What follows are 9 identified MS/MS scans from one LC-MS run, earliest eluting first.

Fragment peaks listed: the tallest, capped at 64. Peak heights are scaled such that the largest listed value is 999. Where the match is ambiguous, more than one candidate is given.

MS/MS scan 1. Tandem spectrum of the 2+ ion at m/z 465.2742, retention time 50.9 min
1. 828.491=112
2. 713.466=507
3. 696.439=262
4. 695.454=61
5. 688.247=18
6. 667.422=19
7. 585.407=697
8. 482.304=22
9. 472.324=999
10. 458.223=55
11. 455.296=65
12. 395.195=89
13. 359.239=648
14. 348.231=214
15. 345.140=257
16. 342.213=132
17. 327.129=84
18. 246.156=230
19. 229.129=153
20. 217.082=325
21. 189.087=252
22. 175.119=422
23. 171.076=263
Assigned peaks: y1 +R = 175.12, y2 +A = 246.16, y3 +L = 359.24, y4 +I = 472.32, y5 +L = 585.41, y6 +Q = 713.47, y7 +D = 828.49, b2 +TD = 217.08, b3 +Q = 345.14, b4 +L = 458.22, y2-NH3 = 229.13, y3-NH3 = 342.21, y4-NH3 = 455.30, y6-NH3 = 696.44, b3-H2O = 327.13, a2 = 189.09
Ranked matches:
1. TDQLILAR | confident, 99%
Chemical formula: C40H72N12O13; Backbone bonds with an ion: 7 of 7; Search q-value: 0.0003; Protein match: Complement C3 isoform X1 (LOC106564830, A0A1S3L7F1); Residues whose order the peaks leave open: none

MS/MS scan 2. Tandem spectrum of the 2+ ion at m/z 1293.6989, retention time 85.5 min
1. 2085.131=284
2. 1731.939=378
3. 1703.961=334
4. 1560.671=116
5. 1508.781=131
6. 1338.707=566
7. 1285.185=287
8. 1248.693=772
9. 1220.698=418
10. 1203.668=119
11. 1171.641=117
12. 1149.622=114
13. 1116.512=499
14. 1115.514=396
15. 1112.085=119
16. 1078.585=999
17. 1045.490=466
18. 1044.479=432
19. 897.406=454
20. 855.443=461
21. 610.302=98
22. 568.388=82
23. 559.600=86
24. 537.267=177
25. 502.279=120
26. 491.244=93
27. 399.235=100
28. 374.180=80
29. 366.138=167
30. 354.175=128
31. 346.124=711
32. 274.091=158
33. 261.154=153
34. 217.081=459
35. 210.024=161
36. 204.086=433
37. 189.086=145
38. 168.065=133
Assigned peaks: y4 = 502.28, y7 +PQQ = 855.44, y11 = 1338.71, b3 +LRE = 399.24, b10 = 1078.59, b11 +A = 1149.62, b12 +V = 1248.69, b16 = 1731.94, b19 +PQQ = 2085.13, a12 = 1220.70, precursor-NH3++ = 1285.19, int PQQ = 354.18
Ranked matches:
1. LREPVTLGPDAVPIC(+57.02)LPQQHFAK | probable, 90%
Chemical formula: C117H188N32O32S; Backbone bonds with an ion: 6 of 22; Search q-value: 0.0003; Protein match: Coagulation factor VIIi (f7i, A0ABM3D8P3); Residues whose order the peaks leave open: L1-E3, P4-D10, P13-L16, P17-Q19, H20-K23

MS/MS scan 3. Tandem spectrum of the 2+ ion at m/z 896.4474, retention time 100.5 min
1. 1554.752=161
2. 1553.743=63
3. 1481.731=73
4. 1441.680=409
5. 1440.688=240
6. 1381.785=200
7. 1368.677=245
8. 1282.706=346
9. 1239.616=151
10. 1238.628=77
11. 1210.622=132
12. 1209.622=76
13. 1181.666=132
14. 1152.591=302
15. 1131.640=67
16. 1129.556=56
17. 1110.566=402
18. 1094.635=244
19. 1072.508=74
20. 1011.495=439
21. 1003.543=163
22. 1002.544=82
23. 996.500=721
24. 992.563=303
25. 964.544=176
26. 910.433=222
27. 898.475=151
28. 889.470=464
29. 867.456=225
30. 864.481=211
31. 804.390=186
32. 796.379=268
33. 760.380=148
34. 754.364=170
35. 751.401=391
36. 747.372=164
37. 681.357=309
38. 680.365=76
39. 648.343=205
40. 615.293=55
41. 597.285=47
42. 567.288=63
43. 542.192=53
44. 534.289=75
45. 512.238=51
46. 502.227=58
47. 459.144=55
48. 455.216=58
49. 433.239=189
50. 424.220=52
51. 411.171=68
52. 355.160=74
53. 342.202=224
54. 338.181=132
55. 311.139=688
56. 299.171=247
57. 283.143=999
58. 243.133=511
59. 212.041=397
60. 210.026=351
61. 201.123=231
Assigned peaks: y4 = 433.24, y5 +T = 534.29, y6 +F = 681.36, y11 = 1152.59, y13 +SE = 1368.68, y14 +L = 1481.73, b2 +FY = 311.14, b3 +L = 424.22, b7 = 796.38, b9 +TV = 996.50, y2-NH3 = 201.12, a2 = 283.14
Ranked matches:
1. FYLSEGVTVDFTNTAK | confident, 98%
Chemical formula: C82H122N18O27; Backbone bonds with an ion: 8 of 15; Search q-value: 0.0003; Protein match: Thyroxine-binding globulin (LOC106585699, A0A1S3PJY5); Residues whose order the peaks leave open: F1-Y2, S4-E5, G6-V7, T8-V9, N13-K16

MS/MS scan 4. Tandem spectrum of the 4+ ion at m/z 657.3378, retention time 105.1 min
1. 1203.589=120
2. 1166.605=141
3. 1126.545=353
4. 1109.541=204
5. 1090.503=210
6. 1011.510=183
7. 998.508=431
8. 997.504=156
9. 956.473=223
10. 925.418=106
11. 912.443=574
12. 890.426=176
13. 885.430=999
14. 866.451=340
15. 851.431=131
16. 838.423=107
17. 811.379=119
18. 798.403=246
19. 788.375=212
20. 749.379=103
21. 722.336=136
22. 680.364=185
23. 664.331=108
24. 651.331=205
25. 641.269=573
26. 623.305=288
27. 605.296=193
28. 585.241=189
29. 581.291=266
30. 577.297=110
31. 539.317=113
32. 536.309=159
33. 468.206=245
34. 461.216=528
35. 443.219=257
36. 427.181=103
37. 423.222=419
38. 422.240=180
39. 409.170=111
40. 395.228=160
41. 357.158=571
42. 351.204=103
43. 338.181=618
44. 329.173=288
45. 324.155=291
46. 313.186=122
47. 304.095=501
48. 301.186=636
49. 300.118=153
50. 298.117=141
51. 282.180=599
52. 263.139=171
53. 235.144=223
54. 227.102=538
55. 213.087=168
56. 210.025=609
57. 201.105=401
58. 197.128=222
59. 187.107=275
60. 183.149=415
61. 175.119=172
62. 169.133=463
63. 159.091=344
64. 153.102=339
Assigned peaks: y3 +PGK = 301.19, y4 +C(+57.02) = 461.22, y6++ +PV = 329.17, y7 +M = 788.38, y8 +P = 885.43, y8++ = 443.22, y9 +A = 956.47, y11 +PL = 1166.61, b4 = 427.18, b6 +PV = 623.31, b11 = 1090.50, b12 +I = 1203.59, y2-NH3 = 187.11, b4-H2O = 409.17, b6-H2O = 605.30, int PAI = 282.18, int PDS = 300.12, int PEP = 324.16, int PVC(+57.02) = 357.16, int PEPV = 423.22, int PDSPA = 468.21, int PAIVSA = 539.32, int PDSPAI = 581.29
Ranked matches:
1. EAPEPVPDSPAIVSAPLAPMPVC(+57.02)PGK | probable, 90%
Chemical formula: C117H188N28O36S2; Backbone bonds with an ion: 11 of 25; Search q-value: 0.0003; Protein match: Alpha-2-HS-glycoprotein 2 (ahsg2, A0A1S3R078); Residues whose order the peaks leave open: E1-E4, P5-V6, P7-A11, V13-A15, P16-L17, P21-V22, P24-K26

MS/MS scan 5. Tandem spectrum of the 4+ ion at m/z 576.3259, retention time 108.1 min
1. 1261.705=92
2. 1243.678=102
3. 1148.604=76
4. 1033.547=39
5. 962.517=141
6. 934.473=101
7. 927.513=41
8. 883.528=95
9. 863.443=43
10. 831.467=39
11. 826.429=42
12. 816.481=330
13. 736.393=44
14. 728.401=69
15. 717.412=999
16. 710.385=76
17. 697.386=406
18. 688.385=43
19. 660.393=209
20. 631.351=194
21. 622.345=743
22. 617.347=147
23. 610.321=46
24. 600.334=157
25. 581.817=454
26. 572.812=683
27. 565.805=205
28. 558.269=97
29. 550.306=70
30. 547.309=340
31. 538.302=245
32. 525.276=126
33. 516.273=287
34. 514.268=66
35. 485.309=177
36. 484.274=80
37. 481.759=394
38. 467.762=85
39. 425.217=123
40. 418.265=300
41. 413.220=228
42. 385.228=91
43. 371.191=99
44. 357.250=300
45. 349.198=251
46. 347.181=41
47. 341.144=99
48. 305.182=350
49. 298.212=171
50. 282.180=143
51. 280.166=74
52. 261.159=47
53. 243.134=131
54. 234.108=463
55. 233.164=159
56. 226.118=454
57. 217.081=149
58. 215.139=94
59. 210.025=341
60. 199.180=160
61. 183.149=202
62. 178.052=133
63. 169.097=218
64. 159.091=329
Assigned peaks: y3 +ASK = 305.18, y4 +L = 418.27, y5 +E = 547.31, y6 +L = 660.39, y7 +G = 717.41, y8 +V = 816.48, b3 +IPA = 282.18, b4 +M = 413.22, b7 +LTT = 728.40, b9 +PH = 962.52, b9++ = 481.76, b10++ +L = 538.30, b11++ +S = 581.82, b12 +V = 1261.71, b12++ = 631.35, y9-NH3 = 927.51, b7-H2O = 710.39, b11-H2O++ = 572.81, b12-H2O = 1243.68, b12-H2O++ = 622.35, a2 = 183.15, a4 = 385.23, int PA = 169.10, int LT = 215.14, int PQ = 226.12, int LE = 243.13, int PAMLT = 514.27
Ranked matches:
1. IPAMLTTPHLSVPQVGLELASK | confident, 98%
Chemical formula: C104H176N26O30S; Backbone bonds with an ion: 13 of 21; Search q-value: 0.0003; Protein match: Apolipoprotein B-100 (LOC106571178, A0A1S3M854); Residues whose order the peaks leave open: I1-A3, L5-T7, P8-H9, P13-Q14, A20-K22

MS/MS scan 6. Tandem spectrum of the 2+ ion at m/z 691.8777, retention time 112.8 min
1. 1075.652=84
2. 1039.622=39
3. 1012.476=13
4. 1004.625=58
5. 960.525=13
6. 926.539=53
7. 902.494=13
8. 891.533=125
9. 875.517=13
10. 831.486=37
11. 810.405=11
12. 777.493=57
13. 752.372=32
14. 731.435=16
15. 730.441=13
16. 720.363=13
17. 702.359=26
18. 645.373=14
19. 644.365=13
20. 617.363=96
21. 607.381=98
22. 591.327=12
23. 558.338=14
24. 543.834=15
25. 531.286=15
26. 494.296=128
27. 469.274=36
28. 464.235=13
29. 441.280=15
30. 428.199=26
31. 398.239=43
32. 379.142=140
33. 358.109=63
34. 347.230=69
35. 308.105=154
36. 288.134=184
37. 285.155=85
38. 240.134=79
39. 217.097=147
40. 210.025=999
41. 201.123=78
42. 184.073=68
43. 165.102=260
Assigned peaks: y3 +SLK = 347.23, y4 +F = 494.30, y5 +I = 607.38, y7 +GI = 777.49, y8 +N = 891.53, y9 +I = 1004.63, y10 +A = 1075.65, b2 +FC(+57.02) = 308.11, b3 +A = 379.14, int ING = 285.16, int INGI = 398.24
Ranked matches:
1. FC(+57.02)AINGIIFSLK | confident, 99%
Chemical formula: C65H103N15O16S; Backbone bonds with an ion: 7 of 11; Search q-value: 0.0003; Protein match: ferroxidase (f5, A0A1S3NXF1); Residues whose order the peaks leave open: F1-C2, G6-I7, S10-K12

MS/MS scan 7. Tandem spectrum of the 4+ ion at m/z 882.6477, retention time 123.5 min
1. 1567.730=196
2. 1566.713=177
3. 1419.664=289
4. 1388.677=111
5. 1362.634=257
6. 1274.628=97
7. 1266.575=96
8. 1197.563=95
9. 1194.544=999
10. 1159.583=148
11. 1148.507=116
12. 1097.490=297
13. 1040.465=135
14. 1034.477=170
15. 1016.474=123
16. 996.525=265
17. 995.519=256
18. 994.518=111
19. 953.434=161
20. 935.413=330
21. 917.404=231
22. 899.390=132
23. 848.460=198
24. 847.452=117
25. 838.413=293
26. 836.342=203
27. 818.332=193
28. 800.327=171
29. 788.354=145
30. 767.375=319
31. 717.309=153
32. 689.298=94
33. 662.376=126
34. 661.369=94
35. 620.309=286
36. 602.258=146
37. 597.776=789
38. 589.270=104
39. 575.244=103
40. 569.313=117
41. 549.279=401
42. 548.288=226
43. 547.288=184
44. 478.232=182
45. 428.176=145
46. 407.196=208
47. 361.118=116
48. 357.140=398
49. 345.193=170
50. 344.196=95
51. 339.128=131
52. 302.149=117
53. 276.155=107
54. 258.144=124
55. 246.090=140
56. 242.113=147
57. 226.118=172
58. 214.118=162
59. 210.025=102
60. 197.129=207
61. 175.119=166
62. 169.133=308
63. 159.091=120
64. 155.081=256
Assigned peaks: y2 +EK = 276.16, y3 +M = 407.20, y4 +A = 478.23, y6 +AA = 620.31, y7 +F = 767.38, y8 +A = 838.41, y9 +D = 953.43, y10 +S = 1040.47, y11 +G = 1097.49, y12 +P = 1194.54, y12++ = 597.78, y14 +PA = 1362.63, y15 +G = 1419.66, y16 +F = 1566.71, b8 = 836.34, b9 +V = 935.41, b10 +V = 1034.48, y2-H2O = 258.14, y12-NH3++ = 589.27, b3-H2O = 242.11, b6-H2O = 602.26, b7-H2O = 689.30, b8-H2O = 818.33, b9-H2O = 917.40, b10-H2O = 1016.47, int GP = 155.08, int PV-CO = 169.13, int PV = 197.13, int VN = 214.12, int GPA = 226.12, int NM = 246.09, int FGP = 302.15, int PVF = 344.20, int PGSD = 357.14, int NMD = 361.12, int PGSDA = 428.18, int PGSDAF = 575.24, y16 isotope = 1567.73
Ranked matches:
1. TTGC(+57.02)SLSEVVNMDAEGNPVFGPAPGSDAFAAAMEK | confident, 99%
Chemical formula: C149H231N39O54S3; Backbone bonds with an ion: 16 of 34; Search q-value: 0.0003; Residues whose order the peaks leave open: T1-E8, N11-V19, P22-A23, E34-K35

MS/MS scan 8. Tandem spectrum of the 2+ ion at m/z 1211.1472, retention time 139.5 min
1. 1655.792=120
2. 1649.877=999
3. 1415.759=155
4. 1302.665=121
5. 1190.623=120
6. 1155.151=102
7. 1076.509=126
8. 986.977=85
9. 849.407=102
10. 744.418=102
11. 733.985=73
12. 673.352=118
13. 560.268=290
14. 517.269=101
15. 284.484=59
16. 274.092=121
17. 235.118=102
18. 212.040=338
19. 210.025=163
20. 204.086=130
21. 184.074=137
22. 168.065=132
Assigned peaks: y5 = 517.27, y10 = 1076.51, y12 +LL = 1302.67, y13 +L = 1415.76, y15 +PH = 1649.88, b6 = 673.35, int PH = 235.12, int PTFVD = 560.27
Ranked matches:
1. LPTFVDVPHLLLVAEMEGVEGR | probable, 90%
Chemical formula: C110H177N27O32S; Backbone bonds with an ion: 6 of 21; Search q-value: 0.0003; Protein match: Complement C4 (LOC106573398, A0ABM3EVL7); Residues whose order the peaks leave open: L1-D6, P8-H9, V13-E17, G18-R22

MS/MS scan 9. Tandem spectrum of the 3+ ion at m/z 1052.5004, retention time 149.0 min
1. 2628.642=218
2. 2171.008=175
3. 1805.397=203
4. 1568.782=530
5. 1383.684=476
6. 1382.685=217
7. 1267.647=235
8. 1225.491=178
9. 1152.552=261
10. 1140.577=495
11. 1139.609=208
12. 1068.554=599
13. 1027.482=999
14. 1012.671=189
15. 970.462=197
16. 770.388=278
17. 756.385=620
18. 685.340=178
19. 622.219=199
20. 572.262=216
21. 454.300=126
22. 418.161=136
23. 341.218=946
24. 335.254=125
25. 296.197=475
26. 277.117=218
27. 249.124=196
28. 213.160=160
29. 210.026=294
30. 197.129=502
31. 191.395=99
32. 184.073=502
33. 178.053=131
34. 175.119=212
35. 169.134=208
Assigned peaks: y1 +R = 175.12, y4 +HME = 572.26, y5 +L = 685.34, y6 +A = 756.39, y9 +AQI = 1068.55, y10 +A = 1139.61, y11 +Q = 1267.65, y12 +D = 1382.69, y13 +W = 1568.78, y19++ = 1152.55, b2 +FE = 277.12, b5-H2O = 622.22, a2 = 249.12, int VPV = 296.20
Ranked matches:
1. FEEM(+15.99)SIVPVVYNYWDQAAQIALHMER | probable, 90%
Chemical formula: C143H211N35O42S2; Backbone bonds with an ion: 11 of 25; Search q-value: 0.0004; Protein match: Complement C4 (LOC106573398, A0ABM3EVL7); Residues whose order the peaks leave open: F1-E2, E3-V7, P8-Y13, A18-I20, H23-E25

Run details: Sample source (organism): Salmo salar. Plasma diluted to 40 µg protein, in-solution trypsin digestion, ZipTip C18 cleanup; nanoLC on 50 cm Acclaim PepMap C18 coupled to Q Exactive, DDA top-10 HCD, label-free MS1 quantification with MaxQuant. The sample: material: blood plasma. The protease used was trypsin. Instrument of acquisition: Q Exactive.